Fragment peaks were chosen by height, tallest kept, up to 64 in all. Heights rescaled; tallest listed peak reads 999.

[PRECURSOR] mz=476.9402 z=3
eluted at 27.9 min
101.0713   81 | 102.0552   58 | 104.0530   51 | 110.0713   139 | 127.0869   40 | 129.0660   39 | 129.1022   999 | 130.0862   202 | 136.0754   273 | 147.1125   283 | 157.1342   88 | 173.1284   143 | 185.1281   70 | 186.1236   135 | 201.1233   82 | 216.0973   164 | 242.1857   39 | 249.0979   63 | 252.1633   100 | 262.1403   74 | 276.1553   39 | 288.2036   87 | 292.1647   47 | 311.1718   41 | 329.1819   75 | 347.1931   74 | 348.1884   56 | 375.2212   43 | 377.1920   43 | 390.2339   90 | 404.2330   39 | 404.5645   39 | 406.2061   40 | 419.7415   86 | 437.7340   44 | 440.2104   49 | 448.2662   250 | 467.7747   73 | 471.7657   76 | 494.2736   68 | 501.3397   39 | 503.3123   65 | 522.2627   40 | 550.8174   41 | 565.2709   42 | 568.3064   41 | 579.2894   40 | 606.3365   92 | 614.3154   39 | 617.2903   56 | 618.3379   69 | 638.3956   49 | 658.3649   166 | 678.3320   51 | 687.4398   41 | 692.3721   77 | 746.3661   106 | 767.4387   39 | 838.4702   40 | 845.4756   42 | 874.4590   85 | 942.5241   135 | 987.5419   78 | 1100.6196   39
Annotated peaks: 129.10 -> y1-H2O, 147.11 -> y1, 130.09 -> y1-NH3, 658.36 -> y12 2+, 173.13 -> a2, 746.37 -> y7, 606.34 -> y11-NH3 2+, 874.46 -> y8, 201.12 -> b2, 101.07 -> Q immonium, 987.54 -> y9, 329.18 -> b3, 347.19 -> y3, 494.27 -> y9 2+, 102.06 -> E immonium, 437.73 -> y8 2+, 311.17 -> b3-H2O, 550.82 -> y10 2+, 1100.62 -> y10, 276.16 -> y2, 614.32 -> y6-NH3
Best candidate: ISQILKDQGVAEK [firm]
Mods: none; Chemical formula: C62H109N17O21; Monoisotopic mass: 1427.7984 Da; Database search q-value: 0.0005; Order not shown by the fragments: D7-V10

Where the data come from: Sample origin: Maribacter sp. MAR_2009_72. Digestion: trypsin. Mass spectrometer: Q Exactive HF. Fragmentation method: HCD.